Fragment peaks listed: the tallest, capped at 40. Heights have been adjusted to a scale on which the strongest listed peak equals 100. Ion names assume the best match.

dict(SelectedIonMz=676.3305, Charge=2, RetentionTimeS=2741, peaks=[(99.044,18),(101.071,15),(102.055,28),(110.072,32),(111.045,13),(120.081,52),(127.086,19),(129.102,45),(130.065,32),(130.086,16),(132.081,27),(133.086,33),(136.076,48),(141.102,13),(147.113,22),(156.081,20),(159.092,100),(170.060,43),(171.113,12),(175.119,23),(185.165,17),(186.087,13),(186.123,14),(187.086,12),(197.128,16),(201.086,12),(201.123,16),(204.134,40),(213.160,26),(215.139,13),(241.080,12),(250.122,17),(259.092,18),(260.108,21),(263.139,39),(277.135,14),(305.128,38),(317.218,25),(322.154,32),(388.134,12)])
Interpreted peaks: 147.113 y(1) +K; 204.134 y(2) +G; 317.218 y(3) +L; 129.102 y(1)-18; 130.086 y(1)-17; 186.123 y(2)-18; 322.154 a(2); 388.134 internal EEE; 102.055 immonium E; 136.076 immonium Y; 159.092 immonium W
Best match: WYNAEEEILGK 90%
PTMs: none | Molecular formula: C62H90N14O20 | Calculated mass: 1350.6456 Da | Precursor mass error: +0.6 ppm | Matched intensity: 38% | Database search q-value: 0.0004 | Neutral mass: 1350.646 Da | Residues the ladder does not order: W1-I8

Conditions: The proteins were cleaved with trypsin. Peptides were fragmented with HCD.